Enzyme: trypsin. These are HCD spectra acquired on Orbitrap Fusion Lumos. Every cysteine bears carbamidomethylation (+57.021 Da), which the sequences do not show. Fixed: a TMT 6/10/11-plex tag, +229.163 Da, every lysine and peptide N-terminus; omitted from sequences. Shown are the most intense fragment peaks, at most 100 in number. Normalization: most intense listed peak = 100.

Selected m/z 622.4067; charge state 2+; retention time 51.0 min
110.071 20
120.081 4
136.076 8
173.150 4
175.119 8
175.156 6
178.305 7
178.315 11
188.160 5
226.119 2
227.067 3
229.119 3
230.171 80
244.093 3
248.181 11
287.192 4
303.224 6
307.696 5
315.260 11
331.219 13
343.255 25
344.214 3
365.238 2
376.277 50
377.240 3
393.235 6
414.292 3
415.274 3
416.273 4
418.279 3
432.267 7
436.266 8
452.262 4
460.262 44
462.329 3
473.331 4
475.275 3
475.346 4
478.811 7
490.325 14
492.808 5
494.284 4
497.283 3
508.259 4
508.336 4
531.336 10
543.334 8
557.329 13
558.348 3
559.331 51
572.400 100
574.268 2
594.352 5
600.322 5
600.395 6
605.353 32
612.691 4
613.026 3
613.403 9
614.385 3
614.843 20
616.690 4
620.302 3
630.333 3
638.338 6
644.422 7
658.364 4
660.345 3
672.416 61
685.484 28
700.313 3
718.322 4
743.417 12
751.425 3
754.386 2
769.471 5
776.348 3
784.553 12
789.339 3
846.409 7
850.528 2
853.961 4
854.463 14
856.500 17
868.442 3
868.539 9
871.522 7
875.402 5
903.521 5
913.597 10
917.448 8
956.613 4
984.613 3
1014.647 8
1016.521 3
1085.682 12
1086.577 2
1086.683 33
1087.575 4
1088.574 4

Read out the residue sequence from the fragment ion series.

Given a precursor m/z of 622.4067 and a charge of 2+, the neutral mass equals 1242.799 Da.

y ions read from the C-terminal end; the starting point is water plus a proton (19.018):
y1 376.277: +357.259 = K(+229.16)
y2 475.346: +99.069 = V
y3 572.400: +97.054 = P
y4 685.484: +113.084 = L/I
y5 784.553: +99.069 = V
y6 913.597: +129.044 = E
Difference between MH+ and the last y ion: 330.21 = T with the terminal +229.16

b ladder, starting at 1.007 for a proton, read from the N-terminus:
b1 331.219: +330.212 = T with the terminal +229.16
b2 460.262: +129.043 = E
b3 559.331: +99.069 = V
b4 672.416: +113.085 = L/I
b5 769.471: +97.055 = P
b6 868.539: +99.068 = V
Beyond the last b ion, up to the whole peptide (MH+, less water): 357.26 = K(+229.16)

Matched peptide: TEVLPVK. Calculated mass: 1242.795 Da. The mass differences alone cannot distinguish L from I.

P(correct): 0.99
Fragment matches: 229.12 internal EV; 230.17 whole tag; 303.22 a_1; 331.22 b_1; 376.28 y_1; 432.27 a_2; 460.26 b_2; 475.35 y_2; 531.34 a_3; 559.33 b_3; 572.40 y_3; 613.40 precursor-H2O++; 644.42 a_4; 672.42 b_4; 685.48 y_4; 769.47 b_5; 784.55 y_5; 850.53 b_6-H2O; 868.54 b_6; 913.60 y_6